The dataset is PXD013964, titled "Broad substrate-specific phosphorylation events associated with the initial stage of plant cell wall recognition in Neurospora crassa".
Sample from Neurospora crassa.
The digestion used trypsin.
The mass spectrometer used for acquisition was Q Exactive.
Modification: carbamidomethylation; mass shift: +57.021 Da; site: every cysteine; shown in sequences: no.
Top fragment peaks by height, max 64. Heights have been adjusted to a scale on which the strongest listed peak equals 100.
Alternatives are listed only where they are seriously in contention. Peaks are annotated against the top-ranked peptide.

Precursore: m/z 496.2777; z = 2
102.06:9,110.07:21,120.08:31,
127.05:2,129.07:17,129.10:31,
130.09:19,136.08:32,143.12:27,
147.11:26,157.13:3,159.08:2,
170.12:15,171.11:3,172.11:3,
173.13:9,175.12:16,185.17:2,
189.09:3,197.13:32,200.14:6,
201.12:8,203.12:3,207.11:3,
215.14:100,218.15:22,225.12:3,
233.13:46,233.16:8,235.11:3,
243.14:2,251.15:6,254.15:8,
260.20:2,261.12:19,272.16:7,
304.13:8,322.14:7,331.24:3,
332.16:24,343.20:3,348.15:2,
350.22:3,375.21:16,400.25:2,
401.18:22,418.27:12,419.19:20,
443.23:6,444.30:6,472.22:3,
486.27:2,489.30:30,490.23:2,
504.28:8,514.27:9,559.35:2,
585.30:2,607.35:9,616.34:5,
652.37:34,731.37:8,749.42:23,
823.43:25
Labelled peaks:
m/z 147.11: y(1) +K
m/z 218.15: y(2) +A
m/z 331.24: y(3) +I
m/z 418.27: y(4) +S
m/z 489.30: y(5) +A
m/z 652.37: y(6) +Y
m/z 749.42: y(7) +P
m/z 375.21: y(7)^2
m/z 243.14: b(2) +EI
m/z 129.10: y(1)-H2O
m/z 130.09: y(1)-NH3
m/z 200.14: y(2)-H2O
m/z 201.12: y(2)-NH3
m/z 400.25: y(4)-H2O
m/z 225.12: b(2)-H2O
m/z 102.06: a(1)
m/z 215.14: a(2)
m/z 159.08: internal AS
m/z 207.11: internal YA-CO
m/z 233.13: internal PY-CO
m/z 235.11: internal YA
m/z 254.15: internal ASI-H2O
m/z 261.12: internal PY
m/z 272.16: internal ASI
m/z 304.13: internal YAS-H2O
m/z 322.14: internal YAS
m/z 332.16: internal PYA
m/z 343.20: internal ASIA
m/z 419.19: internal PYAS
m/z 136.08: immonium Y
Interpretation: EIPYASIAK (prob. 99%)
Modified residues: none
Formula: C46H74N10O14
Calculated mass: 990.5386 Da
Share of listed intensity explained: 63%
Protein: Eukaryotic translation initiation factor 3 subunit M (NCU02813, Q7SEK1)
Location: 302-310